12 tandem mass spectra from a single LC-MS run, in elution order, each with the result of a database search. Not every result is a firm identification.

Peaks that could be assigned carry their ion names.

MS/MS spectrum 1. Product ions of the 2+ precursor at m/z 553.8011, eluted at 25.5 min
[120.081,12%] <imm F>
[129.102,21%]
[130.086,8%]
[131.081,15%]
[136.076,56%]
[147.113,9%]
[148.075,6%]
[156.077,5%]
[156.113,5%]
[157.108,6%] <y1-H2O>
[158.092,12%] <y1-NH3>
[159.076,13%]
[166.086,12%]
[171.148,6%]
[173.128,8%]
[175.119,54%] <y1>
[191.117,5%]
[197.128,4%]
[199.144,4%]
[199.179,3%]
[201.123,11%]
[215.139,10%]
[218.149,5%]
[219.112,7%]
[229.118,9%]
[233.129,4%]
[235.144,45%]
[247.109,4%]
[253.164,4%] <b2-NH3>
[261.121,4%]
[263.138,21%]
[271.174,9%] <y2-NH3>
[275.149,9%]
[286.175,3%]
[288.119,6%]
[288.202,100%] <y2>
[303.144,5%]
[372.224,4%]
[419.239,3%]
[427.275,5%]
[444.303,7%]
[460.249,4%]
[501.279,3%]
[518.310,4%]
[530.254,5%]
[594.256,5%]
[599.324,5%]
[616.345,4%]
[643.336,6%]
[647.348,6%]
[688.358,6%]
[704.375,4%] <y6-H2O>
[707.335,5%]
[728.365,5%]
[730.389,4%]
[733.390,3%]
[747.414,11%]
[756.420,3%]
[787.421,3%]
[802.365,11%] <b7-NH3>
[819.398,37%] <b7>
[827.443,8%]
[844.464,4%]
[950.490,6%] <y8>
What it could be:
  RIN(deam)SFAELR (very low, 35%)
  YVVEGDLRR (very low, 10%)
  anything else (low, 55%)
Different peptides fit this precursor.

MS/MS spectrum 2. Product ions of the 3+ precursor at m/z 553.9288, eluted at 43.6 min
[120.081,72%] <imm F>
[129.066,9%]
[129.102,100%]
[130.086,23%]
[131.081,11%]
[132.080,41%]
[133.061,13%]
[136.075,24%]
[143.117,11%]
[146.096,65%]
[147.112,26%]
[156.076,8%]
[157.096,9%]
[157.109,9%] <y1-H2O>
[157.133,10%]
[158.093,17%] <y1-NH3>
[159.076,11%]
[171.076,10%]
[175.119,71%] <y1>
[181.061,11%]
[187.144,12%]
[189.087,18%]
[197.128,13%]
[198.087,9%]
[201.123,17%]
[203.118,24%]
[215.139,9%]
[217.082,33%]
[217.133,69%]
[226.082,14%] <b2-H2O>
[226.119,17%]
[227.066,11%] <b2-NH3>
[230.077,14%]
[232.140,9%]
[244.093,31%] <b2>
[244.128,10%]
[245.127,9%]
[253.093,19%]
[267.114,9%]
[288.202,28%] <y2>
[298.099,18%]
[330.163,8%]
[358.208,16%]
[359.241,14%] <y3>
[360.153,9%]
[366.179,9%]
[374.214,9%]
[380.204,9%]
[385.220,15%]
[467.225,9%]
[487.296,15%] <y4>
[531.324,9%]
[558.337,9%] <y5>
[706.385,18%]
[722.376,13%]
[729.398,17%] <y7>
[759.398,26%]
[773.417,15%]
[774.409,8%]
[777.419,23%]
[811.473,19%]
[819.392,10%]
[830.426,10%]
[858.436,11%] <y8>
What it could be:
  QDLC(cam)HFEGNAQAIR selected as M+1 (high, 99%)
From protein: Deoxyguanosinetriphosphate triphosphohydrolase (dgt, B4EUF1)
Position in protein: 172-185

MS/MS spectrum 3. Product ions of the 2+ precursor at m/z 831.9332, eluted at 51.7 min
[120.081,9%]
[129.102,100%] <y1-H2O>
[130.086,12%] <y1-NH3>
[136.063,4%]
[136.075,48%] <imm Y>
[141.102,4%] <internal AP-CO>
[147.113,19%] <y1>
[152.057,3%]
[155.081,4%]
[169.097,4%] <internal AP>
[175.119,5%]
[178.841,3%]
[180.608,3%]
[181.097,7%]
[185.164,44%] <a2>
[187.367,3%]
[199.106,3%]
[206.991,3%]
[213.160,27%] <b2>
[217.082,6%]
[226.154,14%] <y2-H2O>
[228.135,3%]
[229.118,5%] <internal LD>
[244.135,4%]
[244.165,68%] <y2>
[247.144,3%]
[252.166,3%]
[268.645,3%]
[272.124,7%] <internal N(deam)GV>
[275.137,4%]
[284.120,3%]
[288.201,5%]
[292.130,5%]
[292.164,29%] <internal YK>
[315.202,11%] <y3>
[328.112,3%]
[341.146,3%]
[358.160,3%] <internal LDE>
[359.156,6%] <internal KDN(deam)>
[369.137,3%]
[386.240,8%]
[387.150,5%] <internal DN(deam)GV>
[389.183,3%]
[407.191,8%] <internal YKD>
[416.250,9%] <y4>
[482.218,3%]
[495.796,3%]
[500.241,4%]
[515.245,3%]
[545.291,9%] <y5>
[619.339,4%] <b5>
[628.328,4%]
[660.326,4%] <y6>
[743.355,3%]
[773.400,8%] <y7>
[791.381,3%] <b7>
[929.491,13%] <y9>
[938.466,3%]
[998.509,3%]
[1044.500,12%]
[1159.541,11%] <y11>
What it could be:
  LVYKDN(deam)GVLDETAPK (fairly high, 90%)
From protein: Flagellar hook protein FlgE (flgE, B4EYN6)
Position in protein: 231-245

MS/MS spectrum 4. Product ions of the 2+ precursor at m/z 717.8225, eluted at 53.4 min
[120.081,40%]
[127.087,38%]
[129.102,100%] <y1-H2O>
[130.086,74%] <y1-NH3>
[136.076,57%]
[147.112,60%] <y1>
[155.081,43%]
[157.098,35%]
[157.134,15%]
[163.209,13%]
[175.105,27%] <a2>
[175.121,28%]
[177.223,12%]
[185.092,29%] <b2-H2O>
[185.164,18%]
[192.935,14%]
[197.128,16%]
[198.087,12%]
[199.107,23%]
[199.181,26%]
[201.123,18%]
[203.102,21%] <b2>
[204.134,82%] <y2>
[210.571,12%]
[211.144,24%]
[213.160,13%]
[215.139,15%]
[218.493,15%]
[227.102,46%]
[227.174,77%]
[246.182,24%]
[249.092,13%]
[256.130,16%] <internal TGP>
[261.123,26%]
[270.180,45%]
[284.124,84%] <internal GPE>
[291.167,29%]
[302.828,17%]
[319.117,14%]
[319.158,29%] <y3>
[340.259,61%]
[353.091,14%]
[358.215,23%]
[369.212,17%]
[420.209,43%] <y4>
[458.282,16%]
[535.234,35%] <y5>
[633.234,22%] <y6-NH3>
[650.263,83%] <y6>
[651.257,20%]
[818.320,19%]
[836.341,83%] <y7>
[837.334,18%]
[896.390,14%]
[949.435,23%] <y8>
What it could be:
  TTGPEIWN(deam)DTDGK (high, 99%)
From protein: Cysteine synthase (cysK, B4EZR5)
Position in protein: 156-168

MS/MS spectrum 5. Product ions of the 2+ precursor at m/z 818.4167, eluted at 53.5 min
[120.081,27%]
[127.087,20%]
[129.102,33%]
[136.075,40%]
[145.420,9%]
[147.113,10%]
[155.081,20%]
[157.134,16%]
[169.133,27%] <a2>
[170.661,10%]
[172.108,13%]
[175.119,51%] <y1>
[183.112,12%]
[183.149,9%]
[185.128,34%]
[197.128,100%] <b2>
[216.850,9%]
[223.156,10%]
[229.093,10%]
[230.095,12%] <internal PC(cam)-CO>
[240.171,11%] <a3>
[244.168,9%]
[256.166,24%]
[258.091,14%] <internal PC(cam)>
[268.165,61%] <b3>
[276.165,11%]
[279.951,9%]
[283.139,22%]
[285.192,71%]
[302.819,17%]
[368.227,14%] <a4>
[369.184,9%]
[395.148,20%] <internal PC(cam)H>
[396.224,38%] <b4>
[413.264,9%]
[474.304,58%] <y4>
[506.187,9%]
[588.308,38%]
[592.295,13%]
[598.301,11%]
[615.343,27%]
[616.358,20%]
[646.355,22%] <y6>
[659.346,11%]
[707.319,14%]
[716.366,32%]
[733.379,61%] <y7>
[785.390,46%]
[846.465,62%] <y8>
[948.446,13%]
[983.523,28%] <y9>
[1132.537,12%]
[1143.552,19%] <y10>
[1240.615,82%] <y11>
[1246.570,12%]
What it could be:
  (+26)-LGAQPC(cam)HLSGDSLVR (fairly high, 90%)
From protein: CTP synthase (pyrG, B4EUF6)
Position in protein: 441-455

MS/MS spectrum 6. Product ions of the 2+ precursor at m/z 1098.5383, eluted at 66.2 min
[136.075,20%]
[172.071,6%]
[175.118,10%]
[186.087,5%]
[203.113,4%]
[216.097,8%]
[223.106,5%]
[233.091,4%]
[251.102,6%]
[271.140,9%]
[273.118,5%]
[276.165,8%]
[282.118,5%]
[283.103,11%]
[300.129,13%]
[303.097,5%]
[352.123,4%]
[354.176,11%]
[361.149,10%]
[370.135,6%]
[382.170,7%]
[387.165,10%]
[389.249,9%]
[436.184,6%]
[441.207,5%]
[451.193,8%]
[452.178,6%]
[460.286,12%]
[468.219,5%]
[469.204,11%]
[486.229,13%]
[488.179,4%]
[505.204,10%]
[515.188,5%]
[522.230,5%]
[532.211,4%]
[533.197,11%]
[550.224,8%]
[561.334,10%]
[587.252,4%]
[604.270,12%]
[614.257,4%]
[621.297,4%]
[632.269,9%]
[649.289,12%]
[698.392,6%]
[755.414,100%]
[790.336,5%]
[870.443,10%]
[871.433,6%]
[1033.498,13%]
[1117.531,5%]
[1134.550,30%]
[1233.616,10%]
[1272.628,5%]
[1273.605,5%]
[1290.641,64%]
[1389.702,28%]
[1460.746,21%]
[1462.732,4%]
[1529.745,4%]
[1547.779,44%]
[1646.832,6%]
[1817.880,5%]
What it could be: unidentified

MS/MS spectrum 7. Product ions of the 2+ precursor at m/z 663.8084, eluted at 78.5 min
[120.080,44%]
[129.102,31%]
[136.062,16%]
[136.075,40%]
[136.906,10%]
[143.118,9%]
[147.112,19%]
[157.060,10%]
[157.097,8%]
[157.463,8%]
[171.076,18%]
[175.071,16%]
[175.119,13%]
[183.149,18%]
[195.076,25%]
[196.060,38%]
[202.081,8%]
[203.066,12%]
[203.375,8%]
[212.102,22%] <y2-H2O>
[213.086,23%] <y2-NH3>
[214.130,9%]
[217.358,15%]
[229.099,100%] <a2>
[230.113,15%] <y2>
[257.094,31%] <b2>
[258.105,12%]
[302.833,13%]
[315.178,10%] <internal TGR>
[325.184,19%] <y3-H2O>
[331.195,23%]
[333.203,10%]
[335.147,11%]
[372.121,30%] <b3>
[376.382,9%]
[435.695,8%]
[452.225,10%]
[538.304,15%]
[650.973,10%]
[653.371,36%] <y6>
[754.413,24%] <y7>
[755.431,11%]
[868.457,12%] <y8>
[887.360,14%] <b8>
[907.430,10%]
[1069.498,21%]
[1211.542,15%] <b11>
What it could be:
  C(pyrocam)LDSNTGRPINP (medium, 75%)
  anything else (very low, 25%)

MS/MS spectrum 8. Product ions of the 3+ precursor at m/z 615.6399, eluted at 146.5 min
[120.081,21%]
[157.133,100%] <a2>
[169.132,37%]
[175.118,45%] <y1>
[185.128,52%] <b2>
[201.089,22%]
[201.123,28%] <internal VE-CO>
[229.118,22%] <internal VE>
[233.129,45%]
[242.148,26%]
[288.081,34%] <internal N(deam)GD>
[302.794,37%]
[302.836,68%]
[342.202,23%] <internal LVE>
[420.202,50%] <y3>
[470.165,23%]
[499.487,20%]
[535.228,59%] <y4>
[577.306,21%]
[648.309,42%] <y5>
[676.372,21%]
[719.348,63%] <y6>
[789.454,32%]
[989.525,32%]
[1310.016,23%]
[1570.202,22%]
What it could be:
  ALVEAN(deam)GDIELAIDNMR (fairly high, 90%)
From protein: Elongation factor Ts (tsf, B4F2D2)
Position in protein: 26-42

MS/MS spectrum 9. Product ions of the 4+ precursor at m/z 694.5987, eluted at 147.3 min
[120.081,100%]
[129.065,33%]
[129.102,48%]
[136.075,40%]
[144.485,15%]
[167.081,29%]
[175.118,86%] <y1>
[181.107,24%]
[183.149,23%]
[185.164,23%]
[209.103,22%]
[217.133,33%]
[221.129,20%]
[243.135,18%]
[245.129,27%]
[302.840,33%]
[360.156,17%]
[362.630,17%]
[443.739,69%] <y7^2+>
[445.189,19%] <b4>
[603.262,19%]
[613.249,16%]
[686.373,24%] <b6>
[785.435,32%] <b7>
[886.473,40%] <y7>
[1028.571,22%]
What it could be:
  TDLDKLVIEMETN(deam)GTIDPEESIRR (low, 60%)
  anything else (low, 40%)

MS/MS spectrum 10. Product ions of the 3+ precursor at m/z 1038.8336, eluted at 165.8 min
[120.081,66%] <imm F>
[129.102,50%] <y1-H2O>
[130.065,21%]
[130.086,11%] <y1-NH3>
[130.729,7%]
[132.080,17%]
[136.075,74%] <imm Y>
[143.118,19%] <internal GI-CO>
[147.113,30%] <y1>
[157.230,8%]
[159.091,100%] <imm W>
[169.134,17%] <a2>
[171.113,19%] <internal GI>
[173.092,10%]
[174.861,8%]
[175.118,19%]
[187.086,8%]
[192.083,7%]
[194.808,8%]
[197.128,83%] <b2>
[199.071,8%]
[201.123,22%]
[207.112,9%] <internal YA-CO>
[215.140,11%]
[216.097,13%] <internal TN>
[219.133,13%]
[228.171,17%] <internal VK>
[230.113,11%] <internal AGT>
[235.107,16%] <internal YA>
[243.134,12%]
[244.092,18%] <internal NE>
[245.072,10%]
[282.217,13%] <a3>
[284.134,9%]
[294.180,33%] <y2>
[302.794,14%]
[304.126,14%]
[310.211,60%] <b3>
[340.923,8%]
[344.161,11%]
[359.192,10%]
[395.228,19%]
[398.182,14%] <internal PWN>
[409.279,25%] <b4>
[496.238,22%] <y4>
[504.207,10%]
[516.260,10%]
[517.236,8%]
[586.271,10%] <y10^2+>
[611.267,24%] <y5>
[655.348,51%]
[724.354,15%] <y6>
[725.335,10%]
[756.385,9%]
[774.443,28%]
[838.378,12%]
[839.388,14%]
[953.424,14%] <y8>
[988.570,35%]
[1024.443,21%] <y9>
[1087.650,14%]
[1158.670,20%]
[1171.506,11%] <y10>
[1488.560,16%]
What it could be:
  (+26)-LGIVKPWNSTWYAGTNEFADNLDSDFK (low, 40%)
  anything else (low, 60%)

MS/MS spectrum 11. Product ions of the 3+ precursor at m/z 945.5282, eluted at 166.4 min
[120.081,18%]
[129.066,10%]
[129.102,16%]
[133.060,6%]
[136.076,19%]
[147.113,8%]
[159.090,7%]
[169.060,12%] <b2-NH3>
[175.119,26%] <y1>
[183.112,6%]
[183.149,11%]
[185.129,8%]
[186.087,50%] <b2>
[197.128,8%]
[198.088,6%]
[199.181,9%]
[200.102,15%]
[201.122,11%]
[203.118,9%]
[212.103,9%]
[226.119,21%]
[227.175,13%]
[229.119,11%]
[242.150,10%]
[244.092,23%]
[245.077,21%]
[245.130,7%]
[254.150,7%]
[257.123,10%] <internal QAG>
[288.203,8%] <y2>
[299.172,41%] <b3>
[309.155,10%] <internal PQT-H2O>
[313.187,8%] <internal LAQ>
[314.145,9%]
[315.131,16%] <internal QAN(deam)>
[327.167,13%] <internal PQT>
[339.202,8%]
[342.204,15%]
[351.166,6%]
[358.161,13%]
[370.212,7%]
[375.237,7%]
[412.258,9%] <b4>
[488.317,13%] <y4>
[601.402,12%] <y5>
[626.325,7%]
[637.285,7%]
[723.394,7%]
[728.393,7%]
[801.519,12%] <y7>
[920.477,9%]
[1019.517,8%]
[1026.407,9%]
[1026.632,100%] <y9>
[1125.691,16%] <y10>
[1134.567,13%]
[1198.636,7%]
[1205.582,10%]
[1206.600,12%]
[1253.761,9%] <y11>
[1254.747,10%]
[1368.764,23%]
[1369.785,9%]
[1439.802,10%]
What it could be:
  GQILQQAGTSVLAQAN(deam)QVPQTVLSLLR (fairly high, 90%)

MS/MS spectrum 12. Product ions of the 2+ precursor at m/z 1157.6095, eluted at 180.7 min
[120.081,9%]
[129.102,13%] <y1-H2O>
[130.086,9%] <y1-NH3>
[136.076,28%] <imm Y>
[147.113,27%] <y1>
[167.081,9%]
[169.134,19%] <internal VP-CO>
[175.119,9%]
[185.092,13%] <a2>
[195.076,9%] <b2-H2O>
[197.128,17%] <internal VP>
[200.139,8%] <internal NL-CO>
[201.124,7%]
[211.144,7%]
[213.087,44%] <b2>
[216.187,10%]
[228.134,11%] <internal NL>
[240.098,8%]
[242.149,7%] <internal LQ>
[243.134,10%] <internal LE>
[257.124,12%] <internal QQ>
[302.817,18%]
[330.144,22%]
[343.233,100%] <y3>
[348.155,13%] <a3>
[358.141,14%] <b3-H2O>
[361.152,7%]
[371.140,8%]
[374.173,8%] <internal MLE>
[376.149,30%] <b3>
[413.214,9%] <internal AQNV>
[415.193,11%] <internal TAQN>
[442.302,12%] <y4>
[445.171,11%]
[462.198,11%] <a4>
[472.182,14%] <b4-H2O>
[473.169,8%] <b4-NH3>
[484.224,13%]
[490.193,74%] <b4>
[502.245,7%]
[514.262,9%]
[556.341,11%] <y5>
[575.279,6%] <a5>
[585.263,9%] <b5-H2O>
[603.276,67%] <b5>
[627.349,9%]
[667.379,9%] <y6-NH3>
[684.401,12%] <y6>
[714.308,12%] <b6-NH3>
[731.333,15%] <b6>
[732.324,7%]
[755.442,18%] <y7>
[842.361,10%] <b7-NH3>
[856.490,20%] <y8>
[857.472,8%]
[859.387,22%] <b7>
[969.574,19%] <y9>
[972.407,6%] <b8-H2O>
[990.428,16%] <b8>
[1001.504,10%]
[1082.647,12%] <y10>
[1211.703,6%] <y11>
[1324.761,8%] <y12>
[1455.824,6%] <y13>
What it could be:
  (+26)-EGYNLQQMLEILTAQNVPVK (fairly high, 85%)
  anything else (very low, 15%)
From protein: Protein YchN (PMI0134, B4EU72)
Position in protein: 57-76

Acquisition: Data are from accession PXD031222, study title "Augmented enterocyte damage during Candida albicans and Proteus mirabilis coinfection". Species in the dataset: Candida albicans and Proteus mirabilis HI4320. Sample details: strain: HI4320; medium: KBM cell culture medium; treatment: none (unconditioned medium); time: 5 h. Cleavage enzyme: trypsin. Instrument | Q Exactive HF.